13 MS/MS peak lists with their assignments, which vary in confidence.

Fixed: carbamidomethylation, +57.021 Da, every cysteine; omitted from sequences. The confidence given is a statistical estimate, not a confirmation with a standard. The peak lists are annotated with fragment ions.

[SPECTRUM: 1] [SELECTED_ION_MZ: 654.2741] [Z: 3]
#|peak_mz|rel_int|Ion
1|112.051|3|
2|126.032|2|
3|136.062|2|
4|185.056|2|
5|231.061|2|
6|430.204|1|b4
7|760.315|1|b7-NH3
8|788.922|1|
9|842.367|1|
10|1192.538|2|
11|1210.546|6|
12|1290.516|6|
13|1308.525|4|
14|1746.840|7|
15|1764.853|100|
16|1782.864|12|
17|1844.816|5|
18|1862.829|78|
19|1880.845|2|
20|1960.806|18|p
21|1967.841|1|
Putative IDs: {"GSREPSYHGS(+79.97)RDS(+79.97)LPR": 0.15, "GSREPS(+79.97)YHGSRDS(+79.97)LPR": 0.10, "GSREPS(+79.97)YHGS(+79.97)RDSLPR": 0.10, "GSREPSY(+79.97)HGSRDS(+79.97)LPR": 0.05, "none of these": 0.60}
The peaks do not settle the modification site.
Measured neutral mass: 1959.800 Da

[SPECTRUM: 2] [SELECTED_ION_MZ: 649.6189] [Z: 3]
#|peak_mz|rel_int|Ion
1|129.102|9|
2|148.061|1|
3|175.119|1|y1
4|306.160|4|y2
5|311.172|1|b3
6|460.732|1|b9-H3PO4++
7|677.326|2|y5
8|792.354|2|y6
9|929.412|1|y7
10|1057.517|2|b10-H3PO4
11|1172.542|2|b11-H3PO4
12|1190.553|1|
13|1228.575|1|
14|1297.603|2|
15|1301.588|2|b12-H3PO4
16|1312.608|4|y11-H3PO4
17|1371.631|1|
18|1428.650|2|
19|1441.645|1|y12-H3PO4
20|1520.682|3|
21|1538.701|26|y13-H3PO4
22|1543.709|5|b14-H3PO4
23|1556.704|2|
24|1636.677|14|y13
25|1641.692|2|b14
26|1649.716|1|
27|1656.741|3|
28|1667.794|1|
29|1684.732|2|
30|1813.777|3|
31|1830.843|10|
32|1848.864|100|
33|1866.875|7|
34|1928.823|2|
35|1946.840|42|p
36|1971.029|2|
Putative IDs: {"(-17.03)-QAKPETRGS(+79.97)HDEIEMR": 0.65, "(-17.03)-QAKPET(+79.97)RGSHDEIEMR": 0.35}
The peaks do not settle the modification site.
Measured neutral mass: 1945.835 Da

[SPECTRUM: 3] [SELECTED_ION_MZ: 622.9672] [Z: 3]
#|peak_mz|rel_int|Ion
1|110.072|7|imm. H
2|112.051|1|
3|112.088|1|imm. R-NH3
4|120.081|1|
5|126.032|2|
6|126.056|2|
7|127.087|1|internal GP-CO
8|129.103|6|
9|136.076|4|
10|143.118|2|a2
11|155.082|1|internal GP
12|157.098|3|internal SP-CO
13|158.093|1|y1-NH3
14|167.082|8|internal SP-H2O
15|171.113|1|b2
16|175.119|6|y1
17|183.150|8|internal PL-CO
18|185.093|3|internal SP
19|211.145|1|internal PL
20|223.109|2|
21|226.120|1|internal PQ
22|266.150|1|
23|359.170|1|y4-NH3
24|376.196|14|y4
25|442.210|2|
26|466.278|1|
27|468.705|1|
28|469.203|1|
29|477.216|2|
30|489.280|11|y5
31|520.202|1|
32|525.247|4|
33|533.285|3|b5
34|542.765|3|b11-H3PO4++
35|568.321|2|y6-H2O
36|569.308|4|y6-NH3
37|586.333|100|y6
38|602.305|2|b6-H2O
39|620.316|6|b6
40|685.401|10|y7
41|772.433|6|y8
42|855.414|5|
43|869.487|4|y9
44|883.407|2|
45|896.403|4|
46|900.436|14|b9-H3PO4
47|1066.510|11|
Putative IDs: {"LGPQHSPS(+79.97)NPSVPLGGSR": 0.65, "LGPQHS(+79.97)PSNPSVPLGGSR": 0.30}
The peaks do not settle the modification site.
Measured neutral mass: 1865.880 Da

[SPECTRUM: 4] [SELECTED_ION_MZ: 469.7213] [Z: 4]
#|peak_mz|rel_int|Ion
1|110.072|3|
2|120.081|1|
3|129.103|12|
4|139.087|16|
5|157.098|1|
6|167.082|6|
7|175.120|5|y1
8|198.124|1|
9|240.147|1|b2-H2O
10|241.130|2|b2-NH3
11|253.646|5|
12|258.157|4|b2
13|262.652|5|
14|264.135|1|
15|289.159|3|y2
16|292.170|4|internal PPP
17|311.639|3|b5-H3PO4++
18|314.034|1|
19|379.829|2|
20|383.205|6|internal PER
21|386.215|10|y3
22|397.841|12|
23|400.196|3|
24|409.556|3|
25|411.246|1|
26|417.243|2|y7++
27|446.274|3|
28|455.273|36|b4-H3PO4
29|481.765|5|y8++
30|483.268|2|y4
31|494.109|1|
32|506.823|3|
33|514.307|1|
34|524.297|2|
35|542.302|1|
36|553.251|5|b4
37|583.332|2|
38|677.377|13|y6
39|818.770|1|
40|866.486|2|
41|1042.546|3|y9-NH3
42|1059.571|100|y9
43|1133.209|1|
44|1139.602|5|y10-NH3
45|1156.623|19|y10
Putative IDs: {"TRS(+79.97)KS(+79.97)PPERPPPPNR": 0.95}
Intensity explained: 72%
Bonds covered: 11 of 14
Measured neutral mass: 1874.856 Da
Residues whose order the peaks leave open: T1-R2, S3-K4

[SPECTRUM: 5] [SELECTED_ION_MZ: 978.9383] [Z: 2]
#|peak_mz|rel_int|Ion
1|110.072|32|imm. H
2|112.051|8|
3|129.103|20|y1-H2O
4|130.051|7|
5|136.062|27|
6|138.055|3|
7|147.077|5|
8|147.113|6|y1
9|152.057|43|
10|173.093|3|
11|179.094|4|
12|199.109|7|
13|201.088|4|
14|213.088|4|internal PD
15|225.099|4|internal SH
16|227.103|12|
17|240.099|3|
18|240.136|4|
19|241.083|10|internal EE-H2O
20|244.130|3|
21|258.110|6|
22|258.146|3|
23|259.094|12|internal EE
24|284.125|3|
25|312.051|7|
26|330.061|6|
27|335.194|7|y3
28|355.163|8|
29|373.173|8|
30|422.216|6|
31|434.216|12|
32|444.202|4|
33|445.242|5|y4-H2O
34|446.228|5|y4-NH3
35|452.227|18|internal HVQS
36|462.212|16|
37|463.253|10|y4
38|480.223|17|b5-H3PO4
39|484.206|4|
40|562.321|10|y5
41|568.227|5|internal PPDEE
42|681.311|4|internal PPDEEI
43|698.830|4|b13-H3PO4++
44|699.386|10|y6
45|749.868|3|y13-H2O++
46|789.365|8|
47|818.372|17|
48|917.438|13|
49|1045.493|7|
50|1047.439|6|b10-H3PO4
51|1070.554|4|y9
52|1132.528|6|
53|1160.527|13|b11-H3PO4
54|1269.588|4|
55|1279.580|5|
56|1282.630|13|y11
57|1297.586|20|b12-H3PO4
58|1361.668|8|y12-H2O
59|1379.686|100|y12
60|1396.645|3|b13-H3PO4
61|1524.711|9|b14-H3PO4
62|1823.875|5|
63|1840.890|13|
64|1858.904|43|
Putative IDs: {"S(+79.97)SVSHPPDEEIHVQSTK": 0.45, "SSVS(+79.97)HPPDEEIHVQSTK": 0.40, "SS(+79.97)VSHPPDEEIHVQSTK": 0.10}
The peaks do not settle the modification site.
Measured neutral mass: 1955.862 Da

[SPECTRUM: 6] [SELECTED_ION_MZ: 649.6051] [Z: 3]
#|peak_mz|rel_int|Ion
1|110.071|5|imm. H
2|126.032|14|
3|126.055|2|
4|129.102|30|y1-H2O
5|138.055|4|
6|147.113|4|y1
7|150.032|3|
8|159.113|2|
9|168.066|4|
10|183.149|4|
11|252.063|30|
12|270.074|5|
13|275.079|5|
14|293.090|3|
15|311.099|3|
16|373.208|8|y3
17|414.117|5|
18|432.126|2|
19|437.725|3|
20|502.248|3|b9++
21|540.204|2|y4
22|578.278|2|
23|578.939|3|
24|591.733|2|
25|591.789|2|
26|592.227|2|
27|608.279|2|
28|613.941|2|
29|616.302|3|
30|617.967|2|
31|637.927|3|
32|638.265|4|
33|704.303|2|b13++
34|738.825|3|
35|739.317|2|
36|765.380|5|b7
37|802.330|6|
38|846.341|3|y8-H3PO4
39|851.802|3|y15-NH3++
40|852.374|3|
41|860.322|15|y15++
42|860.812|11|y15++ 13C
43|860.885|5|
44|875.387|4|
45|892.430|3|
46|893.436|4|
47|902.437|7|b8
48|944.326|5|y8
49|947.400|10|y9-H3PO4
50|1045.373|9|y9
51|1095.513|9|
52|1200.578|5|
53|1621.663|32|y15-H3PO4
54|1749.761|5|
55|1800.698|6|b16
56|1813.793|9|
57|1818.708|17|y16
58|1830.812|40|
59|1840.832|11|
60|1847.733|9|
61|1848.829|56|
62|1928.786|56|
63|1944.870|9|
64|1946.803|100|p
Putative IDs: {"KVSEASYHTSDSDS(+79.97)PEK": 0.98}
Intensity explained: 44%
Bonds covered: 8 of 16
Measured neutral mass: 1945.793 Da
Residues whose order the peaks leave open: S3-Y7, S10-D13, P15-E16

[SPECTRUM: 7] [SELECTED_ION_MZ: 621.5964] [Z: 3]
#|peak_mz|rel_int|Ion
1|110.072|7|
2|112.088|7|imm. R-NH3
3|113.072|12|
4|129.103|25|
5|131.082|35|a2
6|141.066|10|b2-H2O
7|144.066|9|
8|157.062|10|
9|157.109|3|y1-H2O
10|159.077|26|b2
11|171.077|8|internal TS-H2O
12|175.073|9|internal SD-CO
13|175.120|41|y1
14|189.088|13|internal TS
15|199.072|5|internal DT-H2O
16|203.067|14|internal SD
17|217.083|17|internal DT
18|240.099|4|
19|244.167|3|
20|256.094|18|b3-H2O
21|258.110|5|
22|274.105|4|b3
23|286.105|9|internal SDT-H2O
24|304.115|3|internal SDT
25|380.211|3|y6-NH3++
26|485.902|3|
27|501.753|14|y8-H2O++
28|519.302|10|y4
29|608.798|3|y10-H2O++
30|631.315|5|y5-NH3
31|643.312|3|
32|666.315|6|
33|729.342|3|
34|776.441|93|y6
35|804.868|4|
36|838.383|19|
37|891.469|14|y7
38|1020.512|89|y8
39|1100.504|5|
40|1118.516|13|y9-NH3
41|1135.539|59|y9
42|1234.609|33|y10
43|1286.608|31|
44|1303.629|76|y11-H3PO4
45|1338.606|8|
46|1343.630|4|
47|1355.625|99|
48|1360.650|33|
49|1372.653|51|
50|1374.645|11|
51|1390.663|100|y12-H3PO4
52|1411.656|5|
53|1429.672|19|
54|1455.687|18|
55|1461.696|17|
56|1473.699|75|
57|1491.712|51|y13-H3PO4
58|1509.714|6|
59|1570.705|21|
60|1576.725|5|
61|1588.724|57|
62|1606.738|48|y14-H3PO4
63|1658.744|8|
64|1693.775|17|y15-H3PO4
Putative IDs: {"ASDTSS(+79.97)VDEDKETSRR": 0.45, "ASDTS(+79.97)SVDEDKETSRR": 0.35, "ASDT(+79.97)SSVDEDKETSRR": 0.15}
The peaks do not settle the modification site.
Measured neutral mass: 1861.767 Da

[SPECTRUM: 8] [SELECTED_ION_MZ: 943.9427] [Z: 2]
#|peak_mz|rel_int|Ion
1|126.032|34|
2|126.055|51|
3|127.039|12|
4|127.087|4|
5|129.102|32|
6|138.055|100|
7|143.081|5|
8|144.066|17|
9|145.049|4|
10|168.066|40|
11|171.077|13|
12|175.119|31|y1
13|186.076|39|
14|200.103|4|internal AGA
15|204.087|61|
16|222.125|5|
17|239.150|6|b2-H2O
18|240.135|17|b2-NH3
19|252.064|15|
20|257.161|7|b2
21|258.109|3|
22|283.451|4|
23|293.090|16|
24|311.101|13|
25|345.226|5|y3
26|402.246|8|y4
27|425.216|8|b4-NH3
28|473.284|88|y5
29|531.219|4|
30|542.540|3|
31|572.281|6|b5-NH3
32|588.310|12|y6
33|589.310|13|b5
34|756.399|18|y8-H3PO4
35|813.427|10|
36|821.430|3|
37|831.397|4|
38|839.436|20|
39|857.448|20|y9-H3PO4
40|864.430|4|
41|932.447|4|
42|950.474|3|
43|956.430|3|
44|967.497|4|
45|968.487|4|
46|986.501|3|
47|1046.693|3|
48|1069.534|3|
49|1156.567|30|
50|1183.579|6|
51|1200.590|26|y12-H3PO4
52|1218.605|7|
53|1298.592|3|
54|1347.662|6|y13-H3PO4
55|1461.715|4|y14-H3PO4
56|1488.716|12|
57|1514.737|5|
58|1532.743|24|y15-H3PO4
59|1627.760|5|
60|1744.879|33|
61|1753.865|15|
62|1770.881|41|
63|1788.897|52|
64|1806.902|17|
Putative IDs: {"KQANFSQQTS(+79.97)VDAGAVR": 0.95}
Intensity explained: 28%
Bonds covered: 7 of 16
Measured neutral mass: 1885.871 Da
Residues whose order the peaks leave open: K1-Q2, A3-F5, S6-V11, A15-V16

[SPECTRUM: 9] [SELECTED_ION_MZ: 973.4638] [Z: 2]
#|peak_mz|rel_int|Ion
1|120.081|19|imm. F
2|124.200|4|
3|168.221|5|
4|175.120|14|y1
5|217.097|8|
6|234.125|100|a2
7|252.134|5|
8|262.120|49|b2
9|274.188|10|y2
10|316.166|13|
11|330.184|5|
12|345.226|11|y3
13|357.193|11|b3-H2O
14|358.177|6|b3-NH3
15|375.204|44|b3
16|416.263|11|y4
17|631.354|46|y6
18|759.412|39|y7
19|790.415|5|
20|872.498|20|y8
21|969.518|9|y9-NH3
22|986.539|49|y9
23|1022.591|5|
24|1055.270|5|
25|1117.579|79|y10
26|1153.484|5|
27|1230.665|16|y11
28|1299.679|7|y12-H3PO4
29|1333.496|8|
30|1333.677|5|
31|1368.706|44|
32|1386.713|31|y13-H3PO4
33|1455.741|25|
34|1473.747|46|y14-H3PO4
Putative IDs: {"NFLSSS(+79.97)LMNLQSQAAVR": 0.80, "NFLSS(+79.97)SLMNLQSQAAVR": 0.15}
The peaks do not settle the modification site.
Measured neutral mass: 1944.913 Da

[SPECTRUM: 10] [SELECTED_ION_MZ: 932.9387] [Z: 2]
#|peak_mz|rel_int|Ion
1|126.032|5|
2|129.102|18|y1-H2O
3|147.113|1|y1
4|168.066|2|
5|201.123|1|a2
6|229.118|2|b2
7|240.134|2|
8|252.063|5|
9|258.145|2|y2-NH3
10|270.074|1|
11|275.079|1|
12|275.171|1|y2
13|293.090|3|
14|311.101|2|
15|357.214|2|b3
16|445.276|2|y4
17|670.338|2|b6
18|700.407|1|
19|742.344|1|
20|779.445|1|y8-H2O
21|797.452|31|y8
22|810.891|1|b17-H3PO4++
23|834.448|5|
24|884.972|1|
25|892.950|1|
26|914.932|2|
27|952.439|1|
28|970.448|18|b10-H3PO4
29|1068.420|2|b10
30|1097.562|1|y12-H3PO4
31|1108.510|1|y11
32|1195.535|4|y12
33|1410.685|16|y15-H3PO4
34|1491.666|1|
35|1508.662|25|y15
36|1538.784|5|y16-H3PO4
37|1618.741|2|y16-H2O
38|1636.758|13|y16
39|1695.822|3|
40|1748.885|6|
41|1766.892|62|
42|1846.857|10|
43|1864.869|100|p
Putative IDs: {"VEKPSESSGS(+79.97)PPGTGLQK": 0.85, "VEKPSESS(+79.97)GSPPGTGLQK": 0.10}
The peaks do not settle the modification site.
Intensity explained: 68%
Bonds covered: 8 of 17
Measured neutral mass: 1863.863 Da
Residues whose order the peaks leave open: V1-E2, P4-E6, S8-S10, P11-T14, G15-L16

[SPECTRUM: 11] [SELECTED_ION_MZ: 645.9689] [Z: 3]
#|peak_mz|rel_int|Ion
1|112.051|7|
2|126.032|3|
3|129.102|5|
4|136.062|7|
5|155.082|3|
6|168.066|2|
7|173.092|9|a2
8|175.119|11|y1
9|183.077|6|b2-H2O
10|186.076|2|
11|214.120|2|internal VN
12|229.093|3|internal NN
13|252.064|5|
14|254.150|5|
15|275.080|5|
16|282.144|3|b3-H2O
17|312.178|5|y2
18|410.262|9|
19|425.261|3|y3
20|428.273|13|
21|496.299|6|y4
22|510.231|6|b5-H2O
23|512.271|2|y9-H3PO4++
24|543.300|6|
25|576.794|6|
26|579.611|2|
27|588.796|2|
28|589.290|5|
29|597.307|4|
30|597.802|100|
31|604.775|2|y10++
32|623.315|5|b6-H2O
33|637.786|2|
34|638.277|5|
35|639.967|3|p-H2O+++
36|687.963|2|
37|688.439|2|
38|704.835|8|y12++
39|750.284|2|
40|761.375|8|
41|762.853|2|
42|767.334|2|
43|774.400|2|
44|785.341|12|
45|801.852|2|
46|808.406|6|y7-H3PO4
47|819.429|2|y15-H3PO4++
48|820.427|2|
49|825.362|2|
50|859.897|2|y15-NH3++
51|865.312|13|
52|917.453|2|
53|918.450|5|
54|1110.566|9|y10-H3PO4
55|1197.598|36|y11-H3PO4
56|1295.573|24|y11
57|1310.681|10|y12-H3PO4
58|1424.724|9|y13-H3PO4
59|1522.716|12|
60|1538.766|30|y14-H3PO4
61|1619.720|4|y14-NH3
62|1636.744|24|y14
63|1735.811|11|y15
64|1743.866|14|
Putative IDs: {"EAVNNLSSSKS(+79.97)NEAIHR": 0.85, "EAVNNLSSS(+79.97)KSNEAIHR": 0.15}
The peaks do not settle the modification site.
Intensity explained: 46%
Bonds covered: 9 of 16
Measured neutral mass: 1934.885 Da
Residues whose order the peaks leave open: E1-A2, S8-E13

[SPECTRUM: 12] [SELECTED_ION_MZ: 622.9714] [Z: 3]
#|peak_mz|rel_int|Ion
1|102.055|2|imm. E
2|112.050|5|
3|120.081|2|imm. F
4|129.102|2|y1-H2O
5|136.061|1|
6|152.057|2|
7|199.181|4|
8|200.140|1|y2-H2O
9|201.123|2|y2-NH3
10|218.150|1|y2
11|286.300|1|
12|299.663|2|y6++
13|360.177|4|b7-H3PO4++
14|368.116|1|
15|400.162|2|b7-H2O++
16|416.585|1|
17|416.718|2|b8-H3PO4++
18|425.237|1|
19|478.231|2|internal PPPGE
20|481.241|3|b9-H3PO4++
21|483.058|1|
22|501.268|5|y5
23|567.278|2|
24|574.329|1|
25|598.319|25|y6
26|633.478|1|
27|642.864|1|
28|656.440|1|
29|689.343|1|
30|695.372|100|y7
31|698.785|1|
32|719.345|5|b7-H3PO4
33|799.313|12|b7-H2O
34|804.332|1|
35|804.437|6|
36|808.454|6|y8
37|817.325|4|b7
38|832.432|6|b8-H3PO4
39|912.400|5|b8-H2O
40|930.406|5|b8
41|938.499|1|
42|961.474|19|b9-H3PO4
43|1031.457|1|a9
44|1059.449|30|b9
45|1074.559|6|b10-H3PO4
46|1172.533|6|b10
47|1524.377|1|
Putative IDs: {"RTSAS(+79.97)FSIELPPPGEAK": 0.50, "RTS(+79.97)ASFSIELPPPGEAK": 0.30, "RT(+79.97)SASFSIELPPPGEAK": 0.15}
The peaks do not settle the modification site.
Measured neutral mass: 1865.892 Da

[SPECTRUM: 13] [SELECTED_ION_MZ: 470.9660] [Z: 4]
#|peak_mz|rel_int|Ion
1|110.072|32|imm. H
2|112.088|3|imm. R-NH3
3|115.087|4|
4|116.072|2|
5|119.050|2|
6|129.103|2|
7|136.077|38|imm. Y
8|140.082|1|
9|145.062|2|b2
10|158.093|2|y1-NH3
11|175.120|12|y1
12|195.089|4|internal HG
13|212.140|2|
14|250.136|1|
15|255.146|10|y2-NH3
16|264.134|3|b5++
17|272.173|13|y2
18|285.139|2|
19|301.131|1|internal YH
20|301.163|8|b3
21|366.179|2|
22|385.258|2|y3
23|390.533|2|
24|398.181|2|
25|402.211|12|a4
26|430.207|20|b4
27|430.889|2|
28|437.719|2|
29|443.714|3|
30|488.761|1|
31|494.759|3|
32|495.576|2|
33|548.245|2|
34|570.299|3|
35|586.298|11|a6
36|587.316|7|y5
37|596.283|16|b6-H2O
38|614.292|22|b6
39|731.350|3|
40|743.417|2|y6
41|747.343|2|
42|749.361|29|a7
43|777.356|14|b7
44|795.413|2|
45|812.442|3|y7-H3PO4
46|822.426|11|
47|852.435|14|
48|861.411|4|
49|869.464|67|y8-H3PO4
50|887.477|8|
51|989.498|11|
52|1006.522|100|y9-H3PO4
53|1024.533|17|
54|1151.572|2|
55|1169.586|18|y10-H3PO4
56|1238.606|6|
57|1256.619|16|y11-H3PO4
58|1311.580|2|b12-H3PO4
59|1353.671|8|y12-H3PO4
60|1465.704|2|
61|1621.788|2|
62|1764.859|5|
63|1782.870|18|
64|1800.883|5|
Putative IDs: {"GSREPSYHGS(+79.97)RDSLPR": 0.85, "GSREPS(+79.97)YHGSRDSLPR": 0.15}
The peaks do not settle the modification site.
Intensity explained: 76%
Bonds covered: 11 of 15
Measured neutral mass: 1879.835 Da
Residues whose order the peaks leave open: G1-S2, H8-S10, D12-S13

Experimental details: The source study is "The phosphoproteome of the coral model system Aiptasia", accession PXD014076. Taxon: Exaiptasia diaphana. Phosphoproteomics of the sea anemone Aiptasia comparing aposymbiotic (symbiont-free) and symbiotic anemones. enzyme=trypsin. These are deconvoluted peaks, so an ion of higher charge, the precursor included, can appear at its 1+ m/z.